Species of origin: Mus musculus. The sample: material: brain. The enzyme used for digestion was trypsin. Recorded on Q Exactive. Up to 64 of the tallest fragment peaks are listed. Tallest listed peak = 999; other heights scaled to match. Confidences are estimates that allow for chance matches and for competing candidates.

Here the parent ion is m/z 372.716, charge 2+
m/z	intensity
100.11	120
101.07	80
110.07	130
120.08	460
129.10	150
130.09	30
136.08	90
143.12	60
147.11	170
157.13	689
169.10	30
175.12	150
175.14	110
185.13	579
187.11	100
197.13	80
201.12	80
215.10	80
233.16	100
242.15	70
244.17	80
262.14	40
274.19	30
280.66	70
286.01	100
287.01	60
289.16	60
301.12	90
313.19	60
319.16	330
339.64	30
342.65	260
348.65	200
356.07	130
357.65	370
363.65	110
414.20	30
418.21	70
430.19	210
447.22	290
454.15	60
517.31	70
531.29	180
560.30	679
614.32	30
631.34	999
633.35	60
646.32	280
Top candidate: IAIQGDK
Match confidence: almost certain, 99%
Competing matches: none in contention
Elemental formula: C32H57N9O11
Source protein: Spectrin beta chain, erythrocytic (Sptb, P15508)
Protein positions: 569-575
Organism: Mus musculus
Termini: one end was not made by the enzyme
Order taken from the database: none
Peak labels: 101.07 is Q immonium, 129.10 is y1-H2O, 130.09 is y1-NH3, 147.11 is y1, 157.13 is a2, 185.13 is b2, 242.15 is IQ internal, 262.14 is y2, 280.66 is y5++, 301.12 is QGD internal, 313.19 is AIQ internal, 319.16 is y3, 414.20 is IQGD internal, 430.19 is y4-NH3, 447.22 is y4, 560.30 is y5, 614.32 is y6-NH3, 631.34 is y6